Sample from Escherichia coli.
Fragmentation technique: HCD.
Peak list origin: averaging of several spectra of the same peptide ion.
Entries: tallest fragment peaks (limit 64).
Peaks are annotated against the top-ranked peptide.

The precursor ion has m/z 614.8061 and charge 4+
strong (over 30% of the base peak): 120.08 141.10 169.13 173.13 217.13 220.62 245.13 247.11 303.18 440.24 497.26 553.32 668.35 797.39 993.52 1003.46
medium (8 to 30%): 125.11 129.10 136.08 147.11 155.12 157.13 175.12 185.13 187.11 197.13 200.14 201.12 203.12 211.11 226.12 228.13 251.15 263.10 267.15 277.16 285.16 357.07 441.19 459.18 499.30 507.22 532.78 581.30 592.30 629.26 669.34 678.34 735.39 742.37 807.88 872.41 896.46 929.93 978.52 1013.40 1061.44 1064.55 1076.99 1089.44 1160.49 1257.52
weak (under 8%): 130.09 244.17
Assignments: y1 = 175.12 | y3 = 303.18 | y4 = 440.24 | y4++ = 220.62 | y5 = 553.32 | y5++ = 277.16 | y6 = 668.35 | y7 = 797.39 | y8 = 896.46 | y9 = 993.52 | y9++ = 497.26 | y10 = 1064.55 | y10++ = 532.78 | y11++ = 581.30 | b2 = 201.12 | a2 = 173.13 | PV-CO internal = 169.13 | PV internal = 197.13 | PF-CO internal = 217.13 | PF internal = 245.13 | IH internal = 251.15 | FD internal = 263.10 | PVED internal = 441.19 | PFFD internal = 507.22 | imm(F) = 120.08
Peptide: LSPFFDEMRATPAPVEDIHGAR, almost certain, 99%
Elemental formula: C109H166N30O33S | Calculated mass: 2455.1954 Da | Backbone bonds with an ion: 11 of 21